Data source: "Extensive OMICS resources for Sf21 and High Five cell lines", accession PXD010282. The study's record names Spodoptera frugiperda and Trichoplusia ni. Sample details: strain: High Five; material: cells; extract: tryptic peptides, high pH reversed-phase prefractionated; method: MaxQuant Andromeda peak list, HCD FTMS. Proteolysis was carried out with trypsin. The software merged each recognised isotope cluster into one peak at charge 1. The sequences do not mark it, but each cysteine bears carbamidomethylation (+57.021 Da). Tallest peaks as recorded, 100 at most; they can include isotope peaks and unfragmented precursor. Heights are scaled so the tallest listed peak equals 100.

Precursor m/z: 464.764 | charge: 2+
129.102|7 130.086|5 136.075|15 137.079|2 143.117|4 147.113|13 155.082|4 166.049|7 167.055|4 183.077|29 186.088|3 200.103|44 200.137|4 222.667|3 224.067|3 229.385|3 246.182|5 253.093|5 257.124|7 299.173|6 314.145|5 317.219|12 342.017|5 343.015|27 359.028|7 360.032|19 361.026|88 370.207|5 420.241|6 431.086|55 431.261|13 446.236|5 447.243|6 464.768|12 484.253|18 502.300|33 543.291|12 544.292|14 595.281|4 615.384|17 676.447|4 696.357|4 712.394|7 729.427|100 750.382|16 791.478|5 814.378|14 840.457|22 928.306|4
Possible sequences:
  AQNLANAVK, probability 0.99
PTMs: none
Calculated monoisotopic mass: 927.5138 Da
Share of listed intensity explained: 49%
Backbone bonds with an ion: 7 of 8
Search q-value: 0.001
Taxon: Trichoplusia ni
Observed mass: 927.513 Da
Order taken from the database: A1-Q2
Annotated peaks: y7 729.427; b2 200.103; y5 502.300; b2-NH3 183.077; y8-NH3 840.457; y6 615.384; y1 147.113; y4 431.261; parent 2+ 464.768; y3 317.219; int ANA 257.124; y7-NH3 712.394; y1-H2O 129.102; int NLA 299.173; b3 314.145; y2 246.182; int LANA 370.207; y1-NH3 130.086; b6-NH3 595.281; int AN 186.088